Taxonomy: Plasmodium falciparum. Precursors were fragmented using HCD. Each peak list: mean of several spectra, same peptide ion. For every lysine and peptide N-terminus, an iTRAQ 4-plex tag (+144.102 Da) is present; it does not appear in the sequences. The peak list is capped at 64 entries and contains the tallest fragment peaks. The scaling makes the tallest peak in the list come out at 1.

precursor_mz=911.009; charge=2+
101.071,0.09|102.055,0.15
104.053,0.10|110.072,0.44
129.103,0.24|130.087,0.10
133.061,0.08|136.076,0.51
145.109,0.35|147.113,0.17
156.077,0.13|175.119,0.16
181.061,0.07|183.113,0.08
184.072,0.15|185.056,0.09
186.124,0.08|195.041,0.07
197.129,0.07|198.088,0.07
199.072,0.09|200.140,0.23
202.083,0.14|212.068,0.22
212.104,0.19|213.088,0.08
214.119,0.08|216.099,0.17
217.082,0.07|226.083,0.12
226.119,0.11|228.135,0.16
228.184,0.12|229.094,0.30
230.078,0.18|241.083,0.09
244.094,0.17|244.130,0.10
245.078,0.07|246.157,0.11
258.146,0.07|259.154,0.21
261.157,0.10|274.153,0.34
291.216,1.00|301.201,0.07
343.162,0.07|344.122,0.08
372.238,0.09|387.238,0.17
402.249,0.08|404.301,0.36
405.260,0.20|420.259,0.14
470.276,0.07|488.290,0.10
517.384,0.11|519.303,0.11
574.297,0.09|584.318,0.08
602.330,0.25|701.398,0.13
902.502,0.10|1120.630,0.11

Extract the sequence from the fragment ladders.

For the precursor at m/z 911.009 in charge state 2+, the neutral mass is 1820.003 Da.

y series from the C-terminal end, starting value H2O + H+ (19.018):
y1 291.216: +272.198 = K(+144.10)
y2 404.301: +113.085 = L/I
y3 517.384: +113.083 = L/I
y? 1120.630: +603.246 = an unread stretch
The gap from the last y ion to the whole peptide (MH+) is 700.38, which corresponds to an unread stretch

b series, N-terminal end first, starting from the mass of a proton (1.007):
b1 274.153: +273.146 = E with the terminal +144.10
b2 387.238: +113.085 = L/I
b3 488.290: +101.052 = T
b4 602.330: +114.040 = N
b5 701.398: +99.068 = V

From these steps alone: ELTNV(603.246 Da)LLK. Mass does not tell L from I, so L stands for either.

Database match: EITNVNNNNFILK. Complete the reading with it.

The gap of 603.246 is NNNNF, calculated 603.240.
Peptide mass: 1820.004 Da (calculated).

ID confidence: 99%
Annotated peaks:
m/z 291.216: y1
m/z 404.301: y2
m/z 517.384: y3
m/z 1120.630: y8
m/z 274.153: b1
m/z 387.238: b2
m/z 488.290: b3
m/z 602.330: b4
m/z 701.398: b5
m/z 470.276: b3-H2O
m/z 584.318: b4-H2O
m/z 246.157: a1
m/z 902.502: prec-NH3++
m/z 102.055: imm(E)
m/z 145.109: cleaved tag